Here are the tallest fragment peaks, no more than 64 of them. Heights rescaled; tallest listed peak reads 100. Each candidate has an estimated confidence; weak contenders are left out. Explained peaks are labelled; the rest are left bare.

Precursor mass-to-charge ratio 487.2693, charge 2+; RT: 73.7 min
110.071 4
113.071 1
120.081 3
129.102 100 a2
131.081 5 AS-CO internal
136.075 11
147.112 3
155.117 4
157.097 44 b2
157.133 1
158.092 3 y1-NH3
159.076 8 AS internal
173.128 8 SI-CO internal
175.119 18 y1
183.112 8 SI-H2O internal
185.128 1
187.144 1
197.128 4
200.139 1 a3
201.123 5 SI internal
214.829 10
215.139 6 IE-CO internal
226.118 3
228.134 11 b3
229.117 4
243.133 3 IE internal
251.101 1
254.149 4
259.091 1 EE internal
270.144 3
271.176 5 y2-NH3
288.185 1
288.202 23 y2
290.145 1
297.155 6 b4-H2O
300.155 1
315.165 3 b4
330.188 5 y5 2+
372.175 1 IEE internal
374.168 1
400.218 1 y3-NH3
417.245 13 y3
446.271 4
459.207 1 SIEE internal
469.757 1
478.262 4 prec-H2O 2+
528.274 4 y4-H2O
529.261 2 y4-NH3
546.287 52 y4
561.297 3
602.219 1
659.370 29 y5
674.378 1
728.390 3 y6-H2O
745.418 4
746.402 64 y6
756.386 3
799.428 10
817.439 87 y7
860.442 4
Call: GVASIEELR (99%)
Chemical formula: C41H72N12O15; Bond coverage: 7 of 8; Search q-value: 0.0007

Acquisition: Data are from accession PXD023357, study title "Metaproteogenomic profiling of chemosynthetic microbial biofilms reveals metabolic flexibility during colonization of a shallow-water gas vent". Experimental condition: organism: microbial mat metagenome (Epsilon- and Gammaproteobacteria); material: filamentous microbial biofilm; setting: shallow-water marine gas vent, about 3 m depth; extract: total protein, Laemmli buffer and urea, in-gel trypsin digest; method: label-free nanoLC-MS/MS, C18, Q Exactive HF, data-dependent acquisition. Proteins were cut into peptides with trypsin.